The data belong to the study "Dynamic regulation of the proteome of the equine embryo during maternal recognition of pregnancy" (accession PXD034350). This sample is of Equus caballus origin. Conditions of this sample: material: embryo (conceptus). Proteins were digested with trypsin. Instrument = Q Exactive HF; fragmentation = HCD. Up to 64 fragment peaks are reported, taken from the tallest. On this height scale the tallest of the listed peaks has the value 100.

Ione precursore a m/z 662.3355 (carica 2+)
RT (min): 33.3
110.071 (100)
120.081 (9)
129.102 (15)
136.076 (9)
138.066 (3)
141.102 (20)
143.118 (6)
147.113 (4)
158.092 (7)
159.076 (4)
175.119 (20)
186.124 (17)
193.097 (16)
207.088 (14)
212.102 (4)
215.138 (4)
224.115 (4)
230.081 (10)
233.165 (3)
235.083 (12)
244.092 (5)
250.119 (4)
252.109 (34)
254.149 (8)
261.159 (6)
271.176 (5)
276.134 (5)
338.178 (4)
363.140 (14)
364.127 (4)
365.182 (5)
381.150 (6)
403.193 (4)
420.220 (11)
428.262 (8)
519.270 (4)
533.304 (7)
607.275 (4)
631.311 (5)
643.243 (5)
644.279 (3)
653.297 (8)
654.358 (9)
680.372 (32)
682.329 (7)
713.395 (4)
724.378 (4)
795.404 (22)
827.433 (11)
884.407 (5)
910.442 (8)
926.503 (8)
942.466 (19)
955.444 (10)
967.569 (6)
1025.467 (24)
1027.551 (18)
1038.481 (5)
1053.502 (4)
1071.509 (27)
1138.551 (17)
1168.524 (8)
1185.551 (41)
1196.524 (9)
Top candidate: (cam)-KLDDLYGTWR
Chance of being right: 50%
Close rivals: K(cam)LDDLYGTWR (prob. 40%)
The peaks do not settle the modification site.
Explained peaks for the first candidate: Imm-Y at 136.076, y1-NH3 at 158.092, y1 at 175.119, b1 at 186.124, y4 at 519.270, y5 at 682.329, y7 at 910.442, y8 at 1025.467, y9 at 1138.551